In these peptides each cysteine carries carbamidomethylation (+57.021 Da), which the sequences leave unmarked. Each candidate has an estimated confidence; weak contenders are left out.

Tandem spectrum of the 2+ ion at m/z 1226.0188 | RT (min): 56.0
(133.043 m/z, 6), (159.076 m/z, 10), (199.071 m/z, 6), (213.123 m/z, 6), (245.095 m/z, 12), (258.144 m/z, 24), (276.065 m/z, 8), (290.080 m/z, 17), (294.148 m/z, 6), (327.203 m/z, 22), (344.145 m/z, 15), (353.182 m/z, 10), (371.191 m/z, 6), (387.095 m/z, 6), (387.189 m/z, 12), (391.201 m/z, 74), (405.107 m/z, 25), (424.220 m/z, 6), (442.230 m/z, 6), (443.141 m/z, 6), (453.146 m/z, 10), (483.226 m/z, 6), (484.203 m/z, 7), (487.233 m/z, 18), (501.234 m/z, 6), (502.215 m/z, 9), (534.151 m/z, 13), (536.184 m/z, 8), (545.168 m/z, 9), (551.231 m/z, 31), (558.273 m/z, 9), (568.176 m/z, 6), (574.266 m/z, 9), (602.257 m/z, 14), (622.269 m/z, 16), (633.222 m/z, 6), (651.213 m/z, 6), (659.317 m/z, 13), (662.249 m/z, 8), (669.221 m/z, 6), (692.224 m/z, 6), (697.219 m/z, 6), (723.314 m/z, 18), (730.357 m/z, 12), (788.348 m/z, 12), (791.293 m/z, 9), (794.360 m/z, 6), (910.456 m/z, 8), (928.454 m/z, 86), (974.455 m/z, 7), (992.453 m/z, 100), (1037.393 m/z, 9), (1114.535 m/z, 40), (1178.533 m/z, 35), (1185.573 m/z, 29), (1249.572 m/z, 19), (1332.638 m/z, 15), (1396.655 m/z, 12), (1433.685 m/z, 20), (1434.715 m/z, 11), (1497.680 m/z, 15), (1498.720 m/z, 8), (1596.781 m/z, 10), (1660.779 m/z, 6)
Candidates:
1. SAVEDCEYTFAWPTATACPM[Oxidation]K	very high
Elemental formula: C106H155N25O36S3
Monoisotopic mass: 2450.0229 Da
Explained intensity: 82%
From protein: Cation-independent mannose-6-phosphate receptor (IGF2R, P11717)
Species: Homo sapiens
Observed mass: 2450.023 Da
Residues whose order the peaks leave open: S1-A2, T9-F10, P13-T14, M20-K21
Marked peaks:
imm C(cam) 133.043
b2 159.076
internal-PM[Oxidation] 245.095
b3 258.144
internal-DC 276.065
internal-CE 290.080
y2 294.148
y3-CH4SO 327.203
internal-VED 344.145
internal-PTAT 371.191
internal-EDC-H2O 387.095
b4 387.189
y3 391.201
internal-EDC 405.107
internal-PTATA 442.230
internal-CEY 453.146
internal-YTFA 483.226
b5-H2O 484.203
y4-CH4SO 487.233
b5 502.215
internal-EDCE 534.151
y4 551.231
y5-CH4SO 558.273
internal-PTATAC 602.257
y5 622.269
y6-CH4SO 659.317
b6 662.249
y6 723.314
y7-CH4SO 730.357
b7 791.293
y7 794.360
y9-CH4SO 928.454
y9 992.453
b9-H2O 1037.393
y10-CH4SO 1114.535
y10 1178.533
y11-CH4SO 1185.573
y11 1249.572
y12-CH4SO 1332.638
y13-CH4SO 1433.685
y13 1497.680

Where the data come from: Sampled organism(s): Homo sapiens. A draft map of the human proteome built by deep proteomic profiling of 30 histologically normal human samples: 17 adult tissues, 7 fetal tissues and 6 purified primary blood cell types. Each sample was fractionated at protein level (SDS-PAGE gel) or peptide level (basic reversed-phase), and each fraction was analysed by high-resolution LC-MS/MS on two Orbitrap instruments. Tandem mass spectra were obtained by HCD.